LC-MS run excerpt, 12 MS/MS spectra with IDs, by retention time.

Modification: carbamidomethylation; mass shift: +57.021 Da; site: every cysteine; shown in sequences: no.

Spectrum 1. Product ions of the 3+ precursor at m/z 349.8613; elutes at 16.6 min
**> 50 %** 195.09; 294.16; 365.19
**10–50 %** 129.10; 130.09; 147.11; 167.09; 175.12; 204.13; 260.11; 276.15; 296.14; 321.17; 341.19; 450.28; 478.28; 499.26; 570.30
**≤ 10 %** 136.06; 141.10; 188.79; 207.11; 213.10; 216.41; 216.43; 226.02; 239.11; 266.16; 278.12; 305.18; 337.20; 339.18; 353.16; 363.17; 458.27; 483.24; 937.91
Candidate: HGVAIAGTHGK, firm, 99%
Molecular formula: C45H74N16O13
Precursor error: -0.1 ppm
Matched intensity: 80%
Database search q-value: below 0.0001
Ions assigned: 365.19 is b4, 294.16 is b3, 195.09 is b2, 276.15 is b3-H2O, 129.10 is y1-H2O, 341.19 is y3, 570.30 is y6, 478.28 is b5, 204.13 is y2, 499.26 is y5, 147.11 is y1, 167.09 is a2, 450.28 is a5, 130.09 is y1-NH3, 296.14 is GTH internal, 266.16 is a3, 337.20 is a4, 239.11 is TH internal, 278.12 is GTH-H2O internal

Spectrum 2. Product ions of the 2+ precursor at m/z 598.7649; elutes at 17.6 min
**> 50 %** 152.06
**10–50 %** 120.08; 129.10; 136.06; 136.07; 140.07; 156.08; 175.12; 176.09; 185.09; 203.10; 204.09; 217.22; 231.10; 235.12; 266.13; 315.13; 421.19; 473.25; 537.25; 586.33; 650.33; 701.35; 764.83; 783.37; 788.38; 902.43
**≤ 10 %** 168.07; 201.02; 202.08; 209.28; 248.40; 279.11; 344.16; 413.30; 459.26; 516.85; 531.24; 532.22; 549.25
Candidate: TENSDLGGTM[Oxidation]R, good, 90%
Molecular formula: C45H77N15O21S
Precursor error: +1.1 ppm
Matched intensity: 30%
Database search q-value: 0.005
Ions assigned: 203.10 is a2, 231.10 is b2, 473.25 is y5-CH4SO, 586.33 is y6-CH4SO, 902.43 is y9-CH4SO, 175.12 is y1, 537.25 is y5, 701.35 is y7-CH4SO, 650.33 is y6

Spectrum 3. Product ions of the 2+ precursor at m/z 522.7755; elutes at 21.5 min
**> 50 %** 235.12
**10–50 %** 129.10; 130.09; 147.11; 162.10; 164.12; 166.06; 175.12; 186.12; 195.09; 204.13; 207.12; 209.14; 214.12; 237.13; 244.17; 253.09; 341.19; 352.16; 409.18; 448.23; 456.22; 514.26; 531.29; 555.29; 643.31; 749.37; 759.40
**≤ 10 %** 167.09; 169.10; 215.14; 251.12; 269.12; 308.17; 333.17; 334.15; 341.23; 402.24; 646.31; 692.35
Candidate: ERLDEINR, good, 90%
Molecular formula: C42H73N15O16
Precursor error: +0.5 ppm
Matched intensity: 14%
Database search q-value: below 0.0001
Ions assigned: 175.12 is y1, 514.26 is b4, 643.31 is b5, 531.29 is y4, 759.40 is y6, 646.31 is y5, 269.12 is b2-NH3, 402.24 is y3

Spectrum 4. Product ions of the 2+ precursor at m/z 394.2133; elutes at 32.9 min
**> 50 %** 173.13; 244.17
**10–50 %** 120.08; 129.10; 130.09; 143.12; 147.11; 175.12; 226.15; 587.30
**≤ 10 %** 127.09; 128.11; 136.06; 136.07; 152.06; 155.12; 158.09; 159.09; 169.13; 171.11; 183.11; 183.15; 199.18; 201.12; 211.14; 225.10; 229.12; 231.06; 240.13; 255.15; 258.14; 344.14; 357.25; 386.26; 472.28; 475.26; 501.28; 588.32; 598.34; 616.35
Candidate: SLDDLPK, firm, 99%
Molecular formula: C34H58N8O13
Precursor error: -0.4 ppm
Matched intensity: 73%
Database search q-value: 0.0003
Ions assigned: 173.13 is a2, 244.17 is y2, 129.10 is y1-H2O, 147.11 is y1, 587.30 is y5, 226.15 is y2-H2O, 130.09 is y1-NH3, 201.12 is b2, 357.25 is y3, 472.28 is y4, 183.11 is b2-H2O, 344.14 is LDD internal, 183.15 is LP-CO internal, 231.06 is DD internal, 229.12 is LD internal, 211.14 is LP internal

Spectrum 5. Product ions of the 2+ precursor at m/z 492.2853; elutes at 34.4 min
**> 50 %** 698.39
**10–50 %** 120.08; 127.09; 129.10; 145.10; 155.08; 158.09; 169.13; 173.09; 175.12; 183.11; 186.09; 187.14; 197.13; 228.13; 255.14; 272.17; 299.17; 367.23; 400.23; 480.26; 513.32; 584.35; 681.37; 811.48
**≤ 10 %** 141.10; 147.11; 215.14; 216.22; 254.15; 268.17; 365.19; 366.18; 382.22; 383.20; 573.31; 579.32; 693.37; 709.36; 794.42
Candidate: ATLNALQPR, firm, 99%
Molecular formula: C42H74N14O13
Precursor error: +0.1 ppm
Matched intensity: 70%
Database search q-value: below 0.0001
Ions assigned: 698.39 is y6, 272.17 is y2, 513.32 is y4, 175.12 is y1, 811.48 is y7, 255.14 is y2-NH3, 187.14 is TL-CO internal, 400.23 is y3, 145.10 is a2, 228.13 is LN internal, 173.09 is b2, 681.37 is y6-NH3, 299.17 is LNA internal, 158.09 is y1-NH3, 197.13 is TL-H2O internal, 155.08 is b2-H2O, 186.09 is NA internal, 215.14 is TL internal, 383.20 is y3-NH3, 268.17 is b3-H2O, 382.22 is y3-H2O

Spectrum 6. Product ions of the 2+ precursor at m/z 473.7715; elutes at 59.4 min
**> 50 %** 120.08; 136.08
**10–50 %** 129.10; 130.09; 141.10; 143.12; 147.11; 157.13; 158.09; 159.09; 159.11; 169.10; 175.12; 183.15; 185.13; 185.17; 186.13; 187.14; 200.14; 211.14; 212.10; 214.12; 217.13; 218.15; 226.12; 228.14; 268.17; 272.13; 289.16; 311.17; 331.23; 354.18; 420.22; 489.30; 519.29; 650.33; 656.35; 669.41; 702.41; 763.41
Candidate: FPNVSALAK, firm, 99%
Molecular formula: C44H71N11O12
Precursor error: +0.1 ppm
Matched intensity: 36%
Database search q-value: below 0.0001
Ions assigned: 120.08 is immonium F, 129.10 is y1-H2O, 147.11 is y1, 130.09 is y1-NH3, 702.41 is y7, 489.30 is y5, 218.15 is y2, 200.14 is y2-H2O, 331.23 is y3, 217.13 is a2, 311.17 is PNV internal

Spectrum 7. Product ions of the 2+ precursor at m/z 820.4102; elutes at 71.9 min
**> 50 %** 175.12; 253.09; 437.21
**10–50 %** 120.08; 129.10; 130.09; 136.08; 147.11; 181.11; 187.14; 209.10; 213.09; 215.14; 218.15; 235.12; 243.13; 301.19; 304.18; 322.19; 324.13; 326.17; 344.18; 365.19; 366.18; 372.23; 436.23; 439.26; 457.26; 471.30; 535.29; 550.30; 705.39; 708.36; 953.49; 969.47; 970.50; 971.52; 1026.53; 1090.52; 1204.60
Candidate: IAHDISAYSFVAM[Oxidation]AK, firm, 99%
Molecular formula: C74H114N18O22S
Precursor error: -1.1 ppm
Matched intensity: 54%
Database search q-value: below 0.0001
Ions assigned: 437.21 is b4, 322.19 is b3, 324.13 is AHD internal, 120.08 is immonium F, 147.11 is y1, 129.10 is y1-H2O, 372.23 is y4-CH4SO, 436.23 is y4, 218.15 is y2, 301.19 is y3-CH4SO, 1026.53 is y10-CH4SO, 130.09 is y1-NH3, 365.19 is y3, 1090.52 is y10, 366.18 is HDI internal, 136.08 is immonium Y, 535.29 is y5, 304.18 is b3-H2O, 1204.60 is b11, 550.30 is b5, 705.39 is y7-CH4SO, 471.30 is y5-CH4SO, 708.36 is b7

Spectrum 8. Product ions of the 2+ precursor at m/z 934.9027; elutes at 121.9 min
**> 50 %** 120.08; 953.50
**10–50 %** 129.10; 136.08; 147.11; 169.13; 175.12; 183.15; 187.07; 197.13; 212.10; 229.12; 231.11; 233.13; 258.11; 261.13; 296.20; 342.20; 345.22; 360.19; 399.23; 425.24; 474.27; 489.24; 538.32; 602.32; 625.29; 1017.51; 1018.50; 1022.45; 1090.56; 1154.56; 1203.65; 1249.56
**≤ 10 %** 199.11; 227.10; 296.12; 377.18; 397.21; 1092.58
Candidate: EGAFTDPESYFNNYSK, good, 90%
Molecular formula: C84H113N19O30
Precursor error: +0.4 ppm
Matched intensity: 29%
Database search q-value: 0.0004
Ions assigned: 120.08 is immonium F, 258.11 is b3, 136.08 is immonium Y, 625.29 is y5, 187.07 is b2, 147.11 is y1, 1022.45 is y8, 129.10 is y1-H2O, 397.21 is y3, 377.18 is GAFT internal

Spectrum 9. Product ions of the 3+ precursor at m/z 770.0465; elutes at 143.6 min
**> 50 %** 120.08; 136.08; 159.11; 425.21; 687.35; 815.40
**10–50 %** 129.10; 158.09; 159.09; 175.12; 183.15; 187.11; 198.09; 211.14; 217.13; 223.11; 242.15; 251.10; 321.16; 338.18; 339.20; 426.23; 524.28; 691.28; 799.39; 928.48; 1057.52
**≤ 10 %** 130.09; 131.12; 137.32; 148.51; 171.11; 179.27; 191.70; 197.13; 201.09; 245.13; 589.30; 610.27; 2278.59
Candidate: SVFPIQSYSGNAELQYVSYR, good, 90%
Molecular formula: C105H154N26O33
Precursor error: +0.2 ppm
Matched intensity: 84%
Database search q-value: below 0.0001
Ions assigned: 120.08 is immonium F, 159.11 is a2, 687.35 is y5, 136.08 is immonium Y, 425.21 is y3, 815.40 is y6, 524.28 is y4, 175.12 is y1, 928.48 is y7, 339.20 is PIQ internal, 183.15 is PI-CO internal, 187.11 is b2, 242.15 is IQ internal, 211.14 is PI internal, 1057.52 is y8, 223.11 is SY-CO internal, 251.10 is SY internal, 321.16 is y2-NH3, 158.09 is y1-NH3, 217.13 is FP-CO internal, 338.18 is y2, 589.30 is PIQSY internal, 245.13 is FP internal, 201.09 is AE internal

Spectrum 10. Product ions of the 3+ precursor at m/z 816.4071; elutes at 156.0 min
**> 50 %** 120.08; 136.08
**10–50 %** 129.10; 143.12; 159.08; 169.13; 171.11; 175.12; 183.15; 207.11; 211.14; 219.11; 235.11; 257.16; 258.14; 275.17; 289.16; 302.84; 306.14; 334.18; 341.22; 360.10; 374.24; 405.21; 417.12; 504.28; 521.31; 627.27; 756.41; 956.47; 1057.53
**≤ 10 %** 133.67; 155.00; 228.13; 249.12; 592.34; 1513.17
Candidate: VAYAVIGDEDPLFTGGSYAFVQK, good, 90%
Molecular formula: C114H167N25O35
Precursor error: -2.5 ppm
Matched intensity: 85%
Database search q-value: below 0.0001
Ions assigned: 120.08 is immonium F, 136.08 is immonium Y, 334.18 is b3, 405.21 is b4, 183.15 is PL-CO internal, 504.28 is b5, 235.11 is AY internal, 521.31 is y4, 211.14 is PL internal, 1057.53 is y10, 956.47 is y9, 306.14 is AYA internal, 275.17 is y2, 374.24 is y3, 417.12 is GDED internal, 171.11 is b2, 341.22 is AVIG internal, 129.10 is y1-H2O, 258.14 is y2-NH3, 159.08 is TG internal, 207.11 is AY-CO internal, 360.10 is DED internal, 219.11 is AF internal, 257.16 is y2-H2O, 143.12 is a2, 228.13 is VQ internal, 249.12 is FT internal, 592.34 is y5

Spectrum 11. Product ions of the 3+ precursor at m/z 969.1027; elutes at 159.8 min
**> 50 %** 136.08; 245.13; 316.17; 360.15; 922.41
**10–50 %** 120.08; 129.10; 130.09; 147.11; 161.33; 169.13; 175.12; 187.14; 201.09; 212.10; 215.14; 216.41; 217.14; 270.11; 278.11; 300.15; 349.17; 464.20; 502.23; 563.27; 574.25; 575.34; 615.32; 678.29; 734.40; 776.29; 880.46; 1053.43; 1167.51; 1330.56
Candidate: IMAVAELSCAEGETIYNMPFDVDSDK, good, 90%
Molecular formula: C124H193N29O45S3
Precursor error: -0.2 ppm
Matched intensity: 78%
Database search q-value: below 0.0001
Ions assigned: 922.41 is y8, 245.13 is b2, 316.17 is b3, 360.15 is PFD internal, 136.08 is immonium Y, 217.14 is a2, 563.27 is y5, 278.11 is YN internal, 1330.56 is y11, 615.32 is b6, 574.25 is PFDVD internal, 464.20 is y4, 120.08 is immonium F, 349.17 is y3, 201.09 is AE internal, 215.14 is TI internal, 187.14 is TI-CO internal, 147.11 is y1, 130.09 is y1-NH3, 678.29 is y6, 1167.51 is y10, 129.10 is y1-H2O, 300.15 is VAE internal

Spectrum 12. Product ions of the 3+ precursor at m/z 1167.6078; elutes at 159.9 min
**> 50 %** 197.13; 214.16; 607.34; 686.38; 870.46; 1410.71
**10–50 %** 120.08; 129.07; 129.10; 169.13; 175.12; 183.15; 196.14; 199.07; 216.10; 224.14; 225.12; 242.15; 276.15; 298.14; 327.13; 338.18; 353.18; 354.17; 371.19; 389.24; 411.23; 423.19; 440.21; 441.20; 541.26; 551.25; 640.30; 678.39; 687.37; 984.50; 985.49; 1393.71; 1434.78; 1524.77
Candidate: QIESQASQSIDLNLSHILIPLSENPSPAEIEK, good, 90%
Molecular formula: C152H250N40O54
Precursor error: -0.9 ppm
Matched intensity: 64%
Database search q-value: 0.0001
Ions assigned: 214.16 is a2, 1410.71 is y13, 686.38 is y6, 870.46 is y8, 242.15 is b2, 216.10 is SQ internal, 225.12 is b2-NH3, 354.17 is b3-NH3, 298.14 is PAE internal, 353.18 is b3-H2O, 371.19 is b3, 411.23 is PAEI internal, 224.14 is b2-H2O, 129.10 is y1-H2O, 541.26 is PLSEN internal, 389.24 is y3, 640.30 is b6-NH3, 984.50 is y9, 441.20 is b4-NH3, 276.15 is y2, 338.18 is LSH internal, 440.21 is b4-H2O

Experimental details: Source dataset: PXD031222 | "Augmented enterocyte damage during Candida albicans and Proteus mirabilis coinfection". Organisms in this study: Candida albicans and Proteus mirabilis HI4320. Conditions of this sample: strain: HI4320; medium: KBM cell culture medium; treatment: none (unconditioned medium); time: 5 h. The sample was digested using trypsin. MS used: Q Exactive HF.